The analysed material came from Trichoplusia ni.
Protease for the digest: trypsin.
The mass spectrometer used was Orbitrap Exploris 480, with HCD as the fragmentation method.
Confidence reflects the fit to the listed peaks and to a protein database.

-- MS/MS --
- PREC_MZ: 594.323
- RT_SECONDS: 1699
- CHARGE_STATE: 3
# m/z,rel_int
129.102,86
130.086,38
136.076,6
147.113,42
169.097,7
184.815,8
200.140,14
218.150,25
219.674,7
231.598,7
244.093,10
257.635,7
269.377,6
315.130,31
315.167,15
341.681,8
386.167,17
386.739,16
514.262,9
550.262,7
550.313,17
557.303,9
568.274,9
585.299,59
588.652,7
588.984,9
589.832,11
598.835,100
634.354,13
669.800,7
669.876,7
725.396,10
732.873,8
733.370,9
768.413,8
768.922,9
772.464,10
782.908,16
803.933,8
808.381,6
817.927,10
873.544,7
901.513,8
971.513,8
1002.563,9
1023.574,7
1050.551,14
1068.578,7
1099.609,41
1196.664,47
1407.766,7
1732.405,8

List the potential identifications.
KADQAAPPTETRPTVAK
ID confidence: 99%

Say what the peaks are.
- 129.102: y1-H2O+
- 130.086: y1-NH3+
- 147.113: y1+
- 169.097: AP internal
- 200.140: b2+
- 218.150: y2+
- 244.093: DQ internal
- 257.635: b5++
- 315.130: ADQ internal
- 315.167: b3+
- 341.681: b7++
- 386.167: ADQA internal
- 386.739: y7++
- 514.262: b5+
- 550.313: y10++
- 557.303: a6+
- 568.274: b6-NH3+
- 585.299: b6+
- 588.652: parent-NH3+++
- 588.984: parent-NH3+++ isotope
- 589.832: y11-H2O++
- 598.835: y11++
- 634.354: y12++
- 669.876: y13++
- 725.396: y14-NH3++
- 732.873: b14++
- 733.370: b14++ isotope
- 772.464: y7+
- 782.908: y15-NH3++
- 817.927: b16++
- 901.513: y8+
- 1002.563: y9+
- 1099.609: y10+
- 1196.664: y11+

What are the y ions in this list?
y1, y2, y7, y8, y9, y10, y11, y12 and y13.

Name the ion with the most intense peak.
The annotation at m/z 598.835 is y11++, which stands for the last 11 residues (PPTETRPTVAK), charge 2+.

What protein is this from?
NADH dehydrogenase [ubiquinone] iron-sulfur protein 3, mitochondrial (LOC113505291, A0A7E5WTW0), residues 34 to 50.